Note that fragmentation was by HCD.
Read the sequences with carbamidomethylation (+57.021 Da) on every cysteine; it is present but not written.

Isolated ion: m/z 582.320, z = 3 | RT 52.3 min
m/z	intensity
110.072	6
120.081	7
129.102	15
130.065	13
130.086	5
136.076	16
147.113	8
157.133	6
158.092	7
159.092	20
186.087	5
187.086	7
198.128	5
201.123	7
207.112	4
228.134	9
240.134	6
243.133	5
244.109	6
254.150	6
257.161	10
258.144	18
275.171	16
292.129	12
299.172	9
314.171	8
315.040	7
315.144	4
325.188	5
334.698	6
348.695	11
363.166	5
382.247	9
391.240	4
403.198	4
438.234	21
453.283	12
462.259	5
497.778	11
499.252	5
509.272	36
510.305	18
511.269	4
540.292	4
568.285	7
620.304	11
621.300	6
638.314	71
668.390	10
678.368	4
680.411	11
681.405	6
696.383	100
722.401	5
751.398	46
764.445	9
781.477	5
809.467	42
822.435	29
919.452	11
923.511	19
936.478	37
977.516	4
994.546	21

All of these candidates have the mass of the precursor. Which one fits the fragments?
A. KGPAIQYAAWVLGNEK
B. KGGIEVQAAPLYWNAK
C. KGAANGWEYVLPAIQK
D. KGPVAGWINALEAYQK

Final answer: D, KGPVAGWINALEAYQK. Count the b and y ions that match: 3 for A, 1 for B, 3 for C and 18 for D.

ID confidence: confident
Fragment annotation:
- y1 +K, 147.113
- y2 +Q, 275.171
- y3 +Y, 438.234
- y4 +A, 509.272
- y5 +E, 638.314
- y6 +L, 751.398
- y7 +A, 822.435
- y8 +N, 936.478
- b4, 382.247
- b5 +A, 453.283
- b6 +G, 510.305
- b7 +W, 696.383
- b7^2+, 348.695
- b8 +I, 809.467
- b9 +N, 923.511
- b9^2+, 462.259
- b10 +A, 994.546
- b10^2+, 497.778
- y1-H2O, 129.102
- y1-NH3, 130.086
- y2-H2O, 257.161
- y2-NH3, 258.144
- y5-H2O, 620.304
- y8-NH3, 919.452
- b7-H2O, 678.368
- b10-NH3, 977.516
- a7, 668.390
- a8, 781.477
- int. NA-CO, 158.092
- int. NA, 186.087
- int. IN, 228.134
- int. LE, 243.133
- int. GW, 244.109
- int. GPV, 254.150
- int. YQ, 292.129
- int. INA, 299.172
- int. ALE, 314.171
- int. AGW, 315.144
- int. GPVA, 325.188
- int. AYQ, 363.166
- int. PVAGW, 511.269
- Y immonium, 136.076
- W immonium, 159.092